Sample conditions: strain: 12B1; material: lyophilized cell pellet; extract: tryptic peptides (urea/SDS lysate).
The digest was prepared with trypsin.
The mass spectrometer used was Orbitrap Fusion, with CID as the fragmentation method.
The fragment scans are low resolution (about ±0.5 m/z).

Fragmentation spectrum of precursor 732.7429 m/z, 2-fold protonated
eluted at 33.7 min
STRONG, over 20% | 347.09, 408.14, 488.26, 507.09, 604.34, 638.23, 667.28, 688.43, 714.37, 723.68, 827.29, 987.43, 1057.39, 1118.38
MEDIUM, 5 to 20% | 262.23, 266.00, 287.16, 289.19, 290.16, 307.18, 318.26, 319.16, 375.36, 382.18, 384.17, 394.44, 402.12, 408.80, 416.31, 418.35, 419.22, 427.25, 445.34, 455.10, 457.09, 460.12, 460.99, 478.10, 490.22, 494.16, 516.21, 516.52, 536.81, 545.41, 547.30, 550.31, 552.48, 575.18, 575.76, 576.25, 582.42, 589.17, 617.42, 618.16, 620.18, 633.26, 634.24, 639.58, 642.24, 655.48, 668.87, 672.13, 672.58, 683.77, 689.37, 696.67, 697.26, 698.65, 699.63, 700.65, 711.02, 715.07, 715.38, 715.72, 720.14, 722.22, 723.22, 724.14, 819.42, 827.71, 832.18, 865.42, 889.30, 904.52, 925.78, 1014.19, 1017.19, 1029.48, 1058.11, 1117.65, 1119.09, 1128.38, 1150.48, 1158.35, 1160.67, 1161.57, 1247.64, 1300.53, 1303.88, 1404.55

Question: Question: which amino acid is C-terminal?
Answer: That is lysine (K).

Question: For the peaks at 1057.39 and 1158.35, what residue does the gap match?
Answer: The difference is 100.96, which corresponds to threonine (T), residue mass 101.05.

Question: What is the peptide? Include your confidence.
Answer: C[+57.0215]GEMC[+57.0215]C[+57.0215]C[+57.0215]VTC[+57.0215]K (secure, 99%)

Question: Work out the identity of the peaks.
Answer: {"289.19": "y2-H2O", "290.16": "y2-NH3", "307.18": "y2", "347.09": "b3", "408.14": "y3", "460.12": "b4-H2O", "478.10": "b4", "490.22": "y4-NH3", "494.16": "y7²⁺", "620.18": "b5-H2O", "638.23": "b5", "667.28": "y5", "723.68": "parent-H2O²⁺", "827.29": "y6", "987.43": "y7", "1057.39": "b8", "1118.38": "y8", "1158.35": "b9"}

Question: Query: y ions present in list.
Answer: y2, y3, y5, y6, y7 and y8.

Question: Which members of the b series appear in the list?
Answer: b3, b4, b5, b8 and b9.

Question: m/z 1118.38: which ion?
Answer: What appears at m/z 1118.38 is y8, namely the last 8 residues (MCCCVTCK), charge 1+.

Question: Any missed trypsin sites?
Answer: Missed sites: 0.